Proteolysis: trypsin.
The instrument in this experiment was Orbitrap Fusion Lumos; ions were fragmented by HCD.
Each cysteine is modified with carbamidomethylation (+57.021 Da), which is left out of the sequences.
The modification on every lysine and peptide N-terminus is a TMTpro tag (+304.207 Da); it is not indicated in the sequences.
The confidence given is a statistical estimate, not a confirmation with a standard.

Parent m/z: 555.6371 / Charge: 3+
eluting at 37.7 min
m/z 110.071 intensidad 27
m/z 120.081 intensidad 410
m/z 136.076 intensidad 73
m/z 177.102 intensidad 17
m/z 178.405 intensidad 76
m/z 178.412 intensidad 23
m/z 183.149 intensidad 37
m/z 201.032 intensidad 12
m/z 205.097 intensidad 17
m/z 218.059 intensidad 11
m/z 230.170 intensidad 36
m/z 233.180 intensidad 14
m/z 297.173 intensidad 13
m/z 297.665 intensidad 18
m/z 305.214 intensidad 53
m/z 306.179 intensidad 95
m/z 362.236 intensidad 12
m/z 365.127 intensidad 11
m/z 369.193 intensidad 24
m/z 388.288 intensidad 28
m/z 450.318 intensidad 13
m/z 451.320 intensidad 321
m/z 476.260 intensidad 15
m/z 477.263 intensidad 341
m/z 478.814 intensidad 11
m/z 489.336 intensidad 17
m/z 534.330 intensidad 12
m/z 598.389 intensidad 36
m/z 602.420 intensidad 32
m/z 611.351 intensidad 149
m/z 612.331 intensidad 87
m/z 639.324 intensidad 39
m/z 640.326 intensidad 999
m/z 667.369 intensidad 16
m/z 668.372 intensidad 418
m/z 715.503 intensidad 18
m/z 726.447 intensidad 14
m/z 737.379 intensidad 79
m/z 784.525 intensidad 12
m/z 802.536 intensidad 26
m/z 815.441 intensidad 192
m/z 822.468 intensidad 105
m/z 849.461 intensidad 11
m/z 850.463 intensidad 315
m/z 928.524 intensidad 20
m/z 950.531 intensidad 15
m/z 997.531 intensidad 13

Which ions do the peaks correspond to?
[(451.32, "y1 +K"), (611.35, "y2 +C"), (306.18, "y2 2+"), (668.37, "y3 +G"), (815.44, "y4 +F"), (928.52, "y5 +L"), (362.24, "b1 +G"), (477.26, "b2 +D"), (640.33, "b3 +Y"), (737.38, "b4 +P"), (850.46, "b5 +L"), (997.53, "b6 +F"), (297.67, "y2-NH3 2+"), (612.33, "a3"), (822.47, "a5"), (177.10, "internal FG-CO"), (205.10, "internal FG"), (218.06, "internal GC"), (365.13, "internal FGC"), (120.08, "F immonium"), (136.08, "Y immonium"), (305.21, "whole tag")]

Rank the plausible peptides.
GDYPLFGCK
P(correct): 0.99
Close rivals: none found

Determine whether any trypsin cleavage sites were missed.
Count: 0.

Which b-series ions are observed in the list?
b1, b2, b3, b4, b5 and b6.

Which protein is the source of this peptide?
mRNA cap guanine-N(7) methyltransferase (RNMT, O43148), residues 349 to 357.

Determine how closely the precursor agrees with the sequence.
Taking 555.6369 as the calculated m/z, the error equals +0.3 ppm.